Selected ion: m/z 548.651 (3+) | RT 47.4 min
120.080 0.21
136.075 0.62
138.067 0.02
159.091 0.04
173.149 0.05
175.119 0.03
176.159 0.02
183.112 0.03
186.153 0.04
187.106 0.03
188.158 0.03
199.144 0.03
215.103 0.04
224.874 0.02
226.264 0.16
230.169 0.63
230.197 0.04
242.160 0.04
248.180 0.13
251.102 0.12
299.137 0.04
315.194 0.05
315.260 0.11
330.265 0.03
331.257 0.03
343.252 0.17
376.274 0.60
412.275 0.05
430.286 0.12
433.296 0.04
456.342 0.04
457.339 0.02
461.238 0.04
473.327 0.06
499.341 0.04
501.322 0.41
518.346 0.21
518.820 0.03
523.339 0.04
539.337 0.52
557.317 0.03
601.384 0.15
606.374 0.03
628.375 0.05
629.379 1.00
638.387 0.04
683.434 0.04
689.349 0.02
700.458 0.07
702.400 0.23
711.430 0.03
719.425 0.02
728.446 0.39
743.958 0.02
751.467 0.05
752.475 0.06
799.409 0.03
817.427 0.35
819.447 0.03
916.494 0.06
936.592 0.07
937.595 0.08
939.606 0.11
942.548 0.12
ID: (+229.16)-ISAQVVDYYK(+229.16) [0.99]
Mods: a TMT 6/10/11-plex tag on the N-terminus and a TMT 6/10/11-plex tag on K10
Formula: C71[13C]8H124N14[15N]2O21
Intensity explained: 71%
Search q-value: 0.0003
Species: Homo sapiens
Observed mass: 1642.931 Da
Stretches of unproven order: none
Peaks accounted for: 136.08 -> imm Y | 187.11 -> internal VD-CO | 199.14 -> internal VV | 215.10 -> internal VD | 230.17 -> whole tag | 315.26 -> a1 | 343.25 -> b1 | 376.27 -> y1 | 412.28 -> b2-H2O | 430.29 -> b2 | 473.33 -> a3 | 501.32 -> b3 | 539.34 -> y2 | 601.38 -> a4 | 629.38 -> b4 | 702.40 -> y3 | 728.45 -> b5 | 799.41 -> y4-H2O | 817.43 -> y4 | 916.49 -> y5 | 942.55 -> b7

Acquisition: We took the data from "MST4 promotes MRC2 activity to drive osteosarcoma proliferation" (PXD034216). Organism(s): Homo sapiens. Sample conditions: strain: SaOS-2; material: osteosarcoma cells; tmt mix: MST4 overexpression and empty vector control, three replicates each. The protease used was trypsin. Setup: Orbitrap Fusion, HCD.